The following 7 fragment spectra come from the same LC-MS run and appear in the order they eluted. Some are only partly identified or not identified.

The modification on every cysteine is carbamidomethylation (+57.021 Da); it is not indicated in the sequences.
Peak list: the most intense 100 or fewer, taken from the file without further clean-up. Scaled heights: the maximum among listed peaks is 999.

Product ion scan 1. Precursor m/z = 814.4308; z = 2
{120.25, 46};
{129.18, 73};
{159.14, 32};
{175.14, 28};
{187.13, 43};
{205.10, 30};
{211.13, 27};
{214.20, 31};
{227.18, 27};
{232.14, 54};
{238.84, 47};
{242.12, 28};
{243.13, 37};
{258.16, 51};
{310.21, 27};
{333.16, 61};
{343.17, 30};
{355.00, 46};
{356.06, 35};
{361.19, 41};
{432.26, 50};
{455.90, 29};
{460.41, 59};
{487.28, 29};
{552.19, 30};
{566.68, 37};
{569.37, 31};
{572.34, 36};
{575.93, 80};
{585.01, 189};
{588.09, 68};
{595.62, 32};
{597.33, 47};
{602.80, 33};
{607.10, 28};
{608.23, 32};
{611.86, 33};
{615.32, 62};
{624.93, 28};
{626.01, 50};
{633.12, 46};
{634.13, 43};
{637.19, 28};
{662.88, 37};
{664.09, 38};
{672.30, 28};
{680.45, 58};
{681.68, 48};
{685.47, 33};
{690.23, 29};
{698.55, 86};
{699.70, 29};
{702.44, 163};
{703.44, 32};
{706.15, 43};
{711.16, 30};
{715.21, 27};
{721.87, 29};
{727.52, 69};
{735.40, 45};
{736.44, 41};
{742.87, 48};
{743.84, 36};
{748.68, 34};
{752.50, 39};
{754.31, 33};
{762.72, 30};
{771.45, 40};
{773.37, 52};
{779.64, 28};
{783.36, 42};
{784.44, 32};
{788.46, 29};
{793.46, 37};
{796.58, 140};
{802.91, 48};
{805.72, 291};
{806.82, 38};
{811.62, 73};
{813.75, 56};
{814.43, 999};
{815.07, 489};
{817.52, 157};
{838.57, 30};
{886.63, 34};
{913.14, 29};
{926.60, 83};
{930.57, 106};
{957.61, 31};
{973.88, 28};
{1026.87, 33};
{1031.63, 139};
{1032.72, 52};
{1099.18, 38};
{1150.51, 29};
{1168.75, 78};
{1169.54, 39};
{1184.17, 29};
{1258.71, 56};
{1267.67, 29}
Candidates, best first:
1. GVGFVHTLN(+0.98)GSGVAVGR - 0.98
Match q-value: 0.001
Protein's organism: Methylorubrum extorquens
Order not shown by the fragments: G1-G3, G10-V15
Peak assignments: 175.14 = y1; 232.14 = y2; 702.44 = y8; 817.52 = y9; 930.57 = y10; 1031.63 = y11; 1168.75 = y12; 585.01 = y12++; 1267.67 = y13; 214.20 = b3; 361.19 = b4; 460.41 = b5; 597.33 = b6; 698.55 = b7; 811.62 = b8; 926.60 = b9; 685.47 = y8-NH3; 680.45 = b7-H2O; 129.18 = a2; 805.72 = p-H2O++; 120.25 = immonium F; 699.70 = b7 isotope; 703.44 = y8 isotope; 1032.72 = y11 isotope

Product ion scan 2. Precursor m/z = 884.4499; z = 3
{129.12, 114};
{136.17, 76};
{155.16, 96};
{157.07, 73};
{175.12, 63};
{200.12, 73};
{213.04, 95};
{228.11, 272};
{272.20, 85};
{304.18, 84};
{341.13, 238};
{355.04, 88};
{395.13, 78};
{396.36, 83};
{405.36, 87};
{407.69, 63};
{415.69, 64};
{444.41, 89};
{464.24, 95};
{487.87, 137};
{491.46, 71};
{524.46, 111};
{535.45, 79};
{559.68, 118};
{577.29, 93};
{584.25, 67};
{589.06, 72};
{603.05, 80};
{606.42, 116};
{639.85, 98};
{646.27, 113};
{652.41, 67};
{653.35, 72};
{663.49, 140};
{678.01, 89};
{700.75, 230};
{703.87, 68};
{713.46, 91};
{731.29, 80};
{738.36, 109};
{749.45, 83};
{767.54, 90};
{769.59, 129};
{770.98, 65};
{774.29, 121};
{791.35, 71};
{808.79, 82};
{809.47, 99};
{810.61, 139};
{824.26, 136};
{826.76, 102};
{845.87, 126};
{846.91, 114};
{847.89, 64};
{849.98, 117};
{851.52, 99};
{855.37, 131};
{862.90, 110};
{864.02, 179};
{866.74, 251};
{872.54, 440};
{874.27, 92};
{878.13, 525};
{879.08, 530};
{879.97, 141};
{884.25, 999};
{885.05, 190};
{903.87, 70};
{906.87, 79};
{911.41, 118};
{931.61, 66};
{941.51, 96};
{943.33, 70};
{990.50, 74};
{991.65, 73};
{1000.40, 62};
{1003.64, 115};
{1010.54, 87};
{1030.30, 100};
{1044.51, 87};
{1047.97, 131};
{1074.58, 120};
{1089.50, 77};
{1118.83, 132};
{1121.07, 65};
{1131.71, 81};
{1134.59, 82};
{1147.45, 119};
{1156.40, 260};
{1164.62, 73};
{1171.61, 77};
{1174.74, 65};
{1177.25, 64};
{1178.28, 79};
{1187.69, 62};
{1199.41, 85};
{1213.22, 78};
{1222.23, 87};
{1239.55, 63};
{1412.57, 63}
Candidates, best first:
1. (+43.01)-LALYDTGDRLVTGVSQQQGGSSSLR - 0.90
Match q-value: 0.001
Order not shown by the fragments: L1-A2, D5-V14, S15-Q16, G20-L24
Peak assignments: 175.12 = y1; 606.42 = y6; 663.49 = y7; 791.35 = y8; 1134.59 = y11; 1074.58 = y21++; 1156.40 = y22++; 228.11 = b2; 341.13 = b3; 866.74 = b16++; 129.12 = a1; 200.12 = a2; 646.27 = y13++ or y7-NH3; 136.17 = immonium Y

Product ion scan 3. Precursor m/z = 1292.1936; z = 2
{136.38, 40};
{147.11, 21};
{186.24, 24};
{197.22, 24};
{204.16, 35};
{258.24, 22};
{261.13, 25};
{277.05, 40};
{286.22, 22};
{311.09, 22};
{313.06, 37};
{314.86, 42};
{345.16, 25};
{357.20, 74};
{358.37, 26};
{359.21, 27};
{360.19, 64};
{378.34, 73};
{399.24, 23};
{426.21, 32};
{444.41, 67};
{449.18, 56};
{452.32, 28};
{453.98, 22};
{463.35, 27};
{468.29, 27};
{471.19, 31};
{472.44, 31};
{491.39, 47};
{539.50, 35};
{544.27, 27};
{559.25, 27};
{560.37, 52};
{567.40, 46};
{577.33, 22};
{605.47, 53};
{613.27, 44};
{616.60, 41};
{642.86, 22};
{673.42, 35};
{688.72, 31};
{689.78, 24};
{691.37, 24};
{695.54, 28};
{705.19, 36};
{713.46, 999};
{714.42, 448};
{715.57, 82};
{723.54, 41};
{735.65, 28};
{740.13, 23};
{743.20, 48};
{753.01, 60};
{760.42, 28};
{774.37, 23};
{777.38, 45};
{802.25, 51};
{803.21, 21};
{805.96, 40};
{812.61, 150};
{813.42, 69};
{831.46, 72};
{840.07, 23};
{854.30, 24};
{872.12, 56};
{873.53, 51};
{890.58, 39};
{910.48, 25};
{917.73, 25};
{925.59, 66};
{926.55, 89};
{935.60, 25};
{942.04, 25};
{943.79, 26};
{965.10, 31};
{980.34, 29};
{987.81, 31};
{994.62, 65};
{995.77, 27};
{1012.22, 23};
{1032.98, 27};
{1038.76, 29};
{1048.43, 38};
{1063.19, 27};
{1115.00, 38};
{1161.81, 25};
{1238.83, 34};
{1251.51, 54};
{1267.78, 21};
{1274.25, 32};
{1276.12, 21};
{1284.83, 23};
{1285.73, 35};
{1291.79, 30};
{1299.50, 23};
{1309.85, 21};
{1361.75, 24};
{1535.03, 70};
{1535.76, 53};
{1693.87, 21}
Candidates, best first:
1. ITYIAQEAASPEAQAILVPGDSPLK as its M+1 isotope - 0.95
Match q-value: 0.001
Protein's organism: Methylorubrum extorquens
Order not shown by the fragments: I1-Y3, A5-A8, A9-S10, P11-A15, P19-D21, S22-K25
Peak assignments: 444.41 = y4; 713.46 = y7; 812.61 = y8; 925.59 = y9; 1038.76 = y10; 1535.03 = y15; 378.34 = b3; 491.39 = b4; 890.58 = b8; 695.54 = y7-H2O; 197.22 = b2-H2O; 673.42 = b6-NH3; 873.53 = b8-NH3; 463.35 = a4; 714.42 = y7 isotope; 813.42 = y8 isotope

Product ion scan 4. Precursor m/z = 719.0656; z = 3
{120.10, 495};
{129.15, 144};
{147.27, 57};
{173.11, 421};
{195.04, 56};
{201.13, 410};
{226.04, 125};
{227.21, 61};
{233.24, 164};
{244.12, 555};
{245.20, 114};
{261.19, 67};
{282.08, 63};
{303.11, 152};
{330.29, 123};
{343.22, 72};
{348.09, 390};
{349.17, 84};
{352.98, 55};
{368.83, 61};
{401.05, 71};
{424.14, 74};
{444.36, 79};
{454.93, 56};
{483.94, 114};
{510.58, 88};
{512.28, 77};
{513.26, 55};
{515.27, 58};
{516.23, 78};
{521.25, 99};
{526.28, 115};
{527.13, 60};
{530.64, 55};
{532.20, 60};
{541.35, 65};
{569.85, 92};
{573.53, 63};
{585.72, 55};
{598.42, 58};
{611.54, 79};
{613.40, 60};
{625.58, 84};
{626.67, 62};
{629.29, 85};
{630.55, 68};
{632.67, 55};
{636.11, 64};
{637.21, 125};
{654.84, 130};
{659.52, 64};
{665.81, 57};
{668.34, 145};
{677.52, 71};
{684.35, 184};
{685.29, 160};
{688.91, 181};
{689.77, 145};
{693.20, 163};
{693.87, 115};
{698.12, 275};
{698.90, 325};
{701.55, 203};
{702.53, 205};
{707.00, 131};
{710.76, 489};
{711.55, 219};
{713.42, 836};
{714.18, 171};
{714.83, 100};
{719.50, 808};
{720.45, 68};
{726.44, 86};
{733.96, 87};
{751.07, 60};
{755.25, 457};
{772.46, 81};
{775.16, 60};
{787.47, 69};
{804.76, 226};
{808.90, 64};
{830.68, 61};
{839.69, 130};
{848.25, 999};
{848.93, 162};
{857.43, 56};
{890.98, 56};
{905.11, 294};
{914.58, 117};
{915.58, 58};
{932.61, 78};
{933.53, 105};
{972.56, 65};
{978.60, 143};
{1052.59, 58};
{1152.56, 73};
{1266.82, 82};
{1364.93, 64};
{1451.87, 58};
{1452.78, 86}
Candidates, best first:
1. SLFISVLSGSLHGSGN(+0.98)GVVVPK - 0.98
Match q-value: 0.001
Order not shown by the fragments: S1-L2, L7-S8, G9-L11, G13-S14
Peak assignments: 147.27 = y1; 244.12 = y2; 343.22 = y3; 541.35 = y5; 598.42 = y6; 713.42 = y7; 914.58 = y10; 526.28 = y11++; 654.84 = y14++; 755.25 = y16++; 804.76 = y17++; 848.25 = y18++; 201.13 = b2; 348.09 = b3; 693.20 = b14++; 129.15 = y1-H2O; 226.04 = y2-H2O; 330.29 = b3-H2O; 629.29 = b6-H2O; 173.11 = a2; 684.35 = b14-H2O++ or y21-H2O+++; 848.93 = b18-NH3++ or b18-H2O++; 120.10 = immonium F; 915.58 = y10 isotope

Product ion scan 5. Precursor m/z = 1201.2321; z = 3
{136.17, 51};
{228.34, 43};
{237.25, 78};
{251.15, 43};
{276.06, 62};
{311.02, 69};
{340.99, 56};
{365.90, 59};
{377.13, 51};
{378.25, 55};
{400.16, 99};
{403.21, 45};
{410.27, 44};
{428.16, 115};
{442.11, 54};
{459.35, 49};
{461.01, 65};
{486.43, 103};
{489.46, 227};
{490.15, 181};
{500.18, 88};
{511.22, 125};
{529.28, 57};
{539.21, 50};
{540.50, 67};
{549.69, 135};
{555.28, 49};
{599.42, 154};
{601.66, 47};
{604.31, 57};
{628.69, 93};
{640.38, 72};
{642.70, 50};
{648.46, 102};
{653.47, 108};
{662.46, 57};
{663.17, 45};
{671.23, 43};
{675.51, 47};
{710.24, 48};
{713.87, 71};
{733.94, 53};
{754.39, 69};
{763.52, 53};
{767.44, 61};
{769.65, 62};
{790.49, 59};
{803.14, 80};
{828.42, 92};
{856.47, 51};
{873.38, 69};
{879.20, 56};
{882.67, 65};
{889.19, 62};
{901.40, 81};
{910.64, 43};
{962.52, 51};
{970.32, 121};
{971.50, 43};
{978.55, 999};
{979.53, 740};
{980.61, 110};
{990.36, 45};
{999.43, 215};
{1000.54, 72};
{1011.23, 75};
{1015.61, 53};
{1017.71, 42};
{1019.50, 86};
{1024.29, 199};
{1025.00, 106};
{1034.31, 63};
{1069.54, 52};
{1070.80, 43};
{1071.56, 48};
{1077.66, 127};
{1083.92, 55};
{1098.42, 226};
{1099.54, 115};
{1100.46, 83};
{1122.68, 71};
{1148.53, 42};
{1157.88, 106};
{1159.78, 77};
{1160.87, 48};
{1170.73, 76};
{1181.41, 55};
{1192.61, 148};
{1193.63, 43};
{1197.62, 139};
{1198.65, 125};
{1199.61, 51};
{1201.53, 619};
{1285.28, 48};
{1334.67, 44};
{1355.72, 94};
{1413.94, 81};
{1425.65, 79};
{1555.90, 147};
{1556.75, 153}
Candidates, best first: unidentified

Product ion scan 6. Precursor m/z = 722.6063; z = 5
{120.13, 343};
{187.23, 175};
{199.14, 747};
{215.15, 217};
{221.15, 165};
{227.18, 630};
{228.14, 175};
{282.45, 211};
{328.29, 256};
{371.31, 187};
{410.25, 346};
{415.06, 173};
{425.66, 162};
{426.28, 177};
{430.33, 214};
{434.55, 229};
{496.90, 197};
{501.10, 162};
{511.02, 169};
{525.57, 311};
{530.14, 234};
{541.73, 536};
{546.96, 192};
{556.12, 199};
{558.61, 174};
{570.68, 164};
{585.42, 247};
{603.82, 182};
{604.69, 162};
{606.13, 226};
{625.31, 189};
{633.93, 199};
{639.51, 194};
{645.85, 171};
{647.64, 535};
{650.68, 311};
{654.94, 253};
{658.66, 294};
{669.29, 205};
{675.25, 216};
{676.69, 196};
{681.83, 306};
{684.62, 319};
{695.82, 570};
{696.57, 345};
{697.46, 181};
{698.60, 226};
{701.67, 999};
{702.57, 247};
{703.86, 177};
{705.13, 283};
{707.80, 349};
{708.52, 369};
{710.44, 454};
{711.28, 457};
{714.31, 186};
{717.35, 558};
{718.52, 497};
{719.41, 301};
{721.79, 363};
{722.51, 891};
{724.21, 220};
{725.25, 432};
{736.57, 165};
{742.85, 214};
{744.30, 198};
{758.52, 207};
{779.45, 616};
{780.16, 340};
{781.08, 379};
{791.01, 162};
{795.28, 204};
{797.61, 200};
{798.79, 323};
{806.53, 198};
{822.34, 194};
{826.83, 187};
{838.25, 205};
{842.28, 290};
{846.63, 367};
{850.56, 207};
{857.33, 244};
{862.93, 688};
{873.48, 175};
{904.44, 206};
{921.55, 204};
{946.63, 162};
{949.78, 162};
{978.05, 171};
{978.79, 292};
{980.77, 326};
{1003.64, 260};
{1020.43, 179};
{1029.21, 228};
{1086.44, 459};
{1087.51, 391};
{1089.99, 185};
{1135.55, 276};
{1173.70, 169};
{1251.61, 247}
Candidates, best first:
1. IILDAAQGKIPAFVDTGLNLAHVDDVAAGHLLALR as its M+1 isotope - 0.90
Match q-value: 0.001
Order not shown by the fragments: L3-Q7, G8-V14, D15-T16, L18-D24, G29-H30, L31-R35
Peak assignments: 585.42 = y5; 779.45 = y7; 850.56 = y8; 921.55 = y9; 1020.43 = y10; 511.02 = y10++; 1135.55 = y11; 949.78 = y18++; 978.05 = y19++; 1086.44 = y21++; 227.18 = b2; 725.25 = b7; 1173.70 = b12-H2O; 199.14 = a2; 120.13 = immonium F

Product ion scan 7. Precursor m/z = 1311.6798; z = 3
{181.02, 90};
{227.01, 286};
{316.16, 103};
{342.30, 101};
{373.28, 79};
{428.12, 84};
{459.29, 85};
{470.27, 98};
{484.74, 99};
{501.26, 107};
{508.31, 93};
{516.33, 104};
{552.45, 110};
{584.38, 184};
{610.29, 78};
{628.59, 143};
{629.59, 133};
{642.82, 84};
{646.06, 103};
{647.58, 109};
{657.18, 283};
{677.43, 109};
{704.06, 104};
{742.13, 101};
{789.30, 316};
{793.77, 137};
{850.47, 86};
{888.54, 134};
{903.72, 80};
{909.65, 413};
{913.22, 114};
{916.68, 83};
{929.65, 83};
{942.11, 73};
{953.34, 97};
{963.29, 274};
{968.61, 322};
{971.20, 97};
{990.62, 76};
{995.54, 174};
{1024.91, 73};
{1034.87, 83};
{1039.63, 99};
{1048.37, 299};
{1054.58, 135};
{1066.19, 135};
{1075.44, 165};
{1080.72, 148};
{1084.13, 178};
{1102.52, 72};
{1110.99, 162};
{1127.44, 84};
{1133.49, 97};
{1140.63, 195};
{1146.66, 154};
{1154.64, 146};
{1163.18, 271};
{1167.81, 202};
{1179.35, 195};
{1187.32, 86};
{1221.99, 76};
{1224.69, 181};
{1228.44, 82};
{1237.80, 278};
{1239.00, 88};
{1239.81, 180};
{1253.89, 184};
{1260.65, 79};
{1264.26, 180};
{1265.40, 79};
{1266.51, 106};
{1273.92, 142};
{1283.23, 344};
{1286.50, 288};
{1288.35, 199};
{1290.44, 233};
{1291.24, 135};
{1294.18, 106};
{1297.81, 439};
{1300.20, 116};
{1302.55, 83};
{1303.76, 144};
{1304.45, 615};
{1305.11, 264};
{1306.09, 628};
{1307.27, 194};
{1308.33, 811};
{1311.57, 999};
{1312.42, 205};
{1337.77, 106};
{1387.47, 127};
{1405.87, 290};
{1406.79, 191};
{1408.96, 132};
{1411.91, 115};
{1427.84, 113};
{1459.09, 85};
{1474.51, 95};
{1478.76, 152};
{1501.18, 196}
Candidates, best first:
1. ALADTVDRLVIAVANNFSPFPEDAPAPTAPTAATGPTPR as its M+1 isotope - 0.90
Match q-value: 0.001
Protein's organism: Methylorubrum extorquens
Order not shown by the fragments: A1-V10, A12-V13, N15-F17, S18-F20, P21-A24, P25-A26, P30-G35, T37-R39
Peak assignments: 373.28 = y3; 470.27 = y4; 968.61 = y10; 1039.63 = y11; 1140.63 = y12; 1237.80 = y13; 1405.87 = y15; 909.65 = y19++; 1075.44 = y22++; 1054.58 = b10; 1167.81 = b11; 1337.77 = b13; 1408.96 = b14; 1264.26 = b24++; 1303.76 = b25-H2O++; 1406.79 = y15 isotope

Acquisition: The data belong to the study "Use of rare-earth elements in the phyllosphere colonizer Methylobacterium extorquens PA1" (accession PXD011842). The sample analysed here came from Methylorubrum extorquens PA1. Recorded for this sample: strain: PA1; material: bacterial cells; setting: in planta (Arabidopsis thaliana phyllosphere). Cleavage enzyme: trypsin. Instrument = Orbitrap Fusion; fragmentation = HCD. Low-resolution MS/MS; allow 0.5 m/z on fragment masses.